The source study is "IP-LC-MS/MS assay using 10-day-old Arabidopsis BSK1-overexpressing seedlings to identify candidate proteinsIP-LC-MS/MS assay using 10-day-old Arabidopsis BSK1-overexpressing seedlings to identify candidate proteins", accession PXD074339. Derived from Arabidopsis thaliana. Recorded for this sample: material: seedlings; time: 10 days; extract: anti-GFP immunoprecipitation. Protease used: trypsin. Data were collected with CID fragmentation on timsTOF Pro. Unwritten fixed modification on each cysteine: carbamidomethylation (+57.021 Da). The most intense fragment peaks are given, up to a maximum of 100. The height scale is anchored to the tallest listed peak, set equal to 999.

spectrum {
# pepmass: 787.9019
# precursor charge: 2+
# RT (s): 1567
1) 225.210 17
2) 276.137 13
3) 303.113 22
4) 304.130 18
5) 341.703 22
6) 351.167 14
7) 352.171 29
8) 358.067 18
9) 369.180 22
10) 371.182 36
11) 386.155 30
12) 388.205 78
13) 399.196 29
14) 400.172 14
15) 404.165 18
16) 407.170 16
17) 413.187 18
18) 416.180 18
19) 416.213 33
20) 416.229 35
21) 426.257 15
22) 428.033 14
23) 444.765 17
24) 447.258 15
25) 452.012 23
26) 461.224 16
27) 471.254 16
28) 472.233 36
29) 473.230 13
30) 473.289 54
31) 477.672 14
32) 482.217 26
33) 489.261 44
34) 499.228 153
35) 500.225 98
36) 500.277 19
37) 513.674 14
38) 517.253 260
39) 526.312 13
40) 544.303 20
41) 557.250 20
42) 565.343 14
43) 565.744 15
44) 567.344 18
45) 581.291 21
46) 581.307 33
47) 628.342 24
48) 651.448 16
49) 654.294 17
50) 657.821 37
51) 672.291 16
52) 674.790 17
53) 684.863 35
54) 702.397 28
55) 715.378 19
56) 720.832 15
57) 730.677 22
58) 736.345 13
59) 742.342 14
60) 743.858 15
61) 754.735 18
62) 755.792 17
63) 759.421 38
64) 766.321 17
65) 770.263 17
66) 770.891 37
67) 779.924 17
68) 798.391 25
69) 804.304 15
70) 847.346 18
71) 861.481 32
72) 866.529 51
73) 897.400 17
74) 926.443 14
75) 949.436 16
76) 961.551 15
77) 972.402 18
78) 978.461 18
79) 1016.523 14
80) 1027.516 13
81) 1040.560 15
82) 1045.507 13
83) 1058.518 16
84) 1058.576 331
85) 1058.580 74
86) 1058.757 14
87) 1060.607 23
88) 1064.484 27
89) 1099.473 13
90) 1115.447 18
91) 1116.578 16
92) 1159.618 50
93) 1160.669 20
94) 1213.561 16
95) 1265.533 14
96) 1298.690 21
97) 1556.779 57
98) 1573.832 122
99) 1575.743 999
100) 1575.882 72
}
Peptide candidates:
* MGNITPTTGTQGQIR - 90%
Modifications: none | Elemental formula: C64H111N21O23S | Monoisotopic mass: 1573.7882 Da | Error: +0.6 ppm
Labelled peaks: {"1058.58": "y10", "517.25": "b5", "500.23": "b5-NH3", "473.29": "y4", "1159.62": "y11", "759.42": "y7", "684.86": "y13-H2O(2+)", "702.40": "y6", "798.39": "b8-H2O", "628.34": "y12-NH3(2+)", "303.11": "b3", "1040.56": "y10-H2O"}